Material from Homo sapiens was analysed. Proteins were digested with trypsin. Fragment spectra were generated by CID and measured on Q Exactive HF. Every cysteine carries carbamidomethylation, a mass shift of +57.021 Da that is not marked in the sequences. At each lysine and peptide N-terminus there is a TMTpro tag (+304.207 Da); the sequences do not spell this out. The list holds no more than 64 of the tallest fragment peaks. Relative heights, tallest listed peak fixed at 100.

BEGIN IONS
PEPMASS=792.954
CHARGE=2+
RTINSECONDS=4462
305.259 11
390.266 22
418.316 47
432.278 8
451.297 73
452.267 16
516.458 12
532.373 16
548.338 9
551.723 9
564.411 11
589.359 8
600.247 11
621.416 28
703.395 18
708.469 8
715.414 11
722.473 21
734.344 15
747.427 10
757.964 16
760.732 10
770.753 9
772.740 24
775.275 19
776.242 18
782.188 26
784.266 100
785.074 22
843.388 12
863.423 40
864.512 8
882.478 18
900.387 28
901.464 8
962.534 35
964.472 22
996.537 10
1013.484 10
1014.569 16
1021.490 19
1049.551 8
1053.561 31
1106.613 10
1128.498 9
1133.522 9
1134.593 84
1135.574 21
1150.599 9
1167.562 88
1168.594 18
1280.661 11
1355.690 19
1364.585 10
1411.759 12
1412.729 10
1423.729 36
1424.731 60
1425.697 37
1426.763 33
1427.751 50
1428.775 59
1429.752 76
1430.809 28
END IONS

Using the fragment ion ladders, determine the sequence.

The precursor ion at m/z 792.954 carries charge 2+, so its neutral mass is 1583.893 Da.

y ladder, read from the C-terminal end, beginning with water plus a proton (19.018):
y2 564.411: +545.393 = maybe K(+304.21) + L/I; order not shown
y3 621.416: +57.005 = G
y4 722.473: +101.057 = T
y6 996.537: +274.064 = maybe C(+57.02) + N; order not shown
y7 1053.561: +57.024 = G
Whole peptide (MH+) minus the last y ion: 531.34 = maybe A + R, or L/I + N, or Q + V, after taking off the terminal +304.21; order not shown

The b series goes from the N-terminus, and its starting value is a proton (1.007):
b? 589.359: +588.352 = maybe F + H, or Q + R, after taking off the terminal +304.21; order not shown
b? 703.395: +114.036 = N
b? 863.423: +160.028 = C(+57.02)
b? 964.472: +101.049 = T
b? 1021.490: +57.018 = G
b? 1134.593: +113.103 = L/I
MH+ - H2O - last b ion: 432.30 = K(+304.21)

These singly charged ions give only part of the sequence: {531.34}GNCTGLK. Leu and Ile weigh the same, so both are written L.

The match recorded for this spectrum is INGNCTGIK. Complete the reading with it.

[TMTpro]-IN accounts for the 531.34 gap (calc. 531.334).
Total: 1583.895 Da calculated, 1583.893 Da from the precursor.

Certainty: 99%
Peak identities: b8+ 1134.593 | b5+ 863.423 | y7+ 1053.561 | y3+ 621.416 | b6+ 964.472 | y4+ 722.473 | b7+ 1021.490 | b4+ 703.395 | y5+ 882.478 | y2+ 564.411 | y6+ 996.537 | y8-NH3+ 1150.599 | b3+ 589.359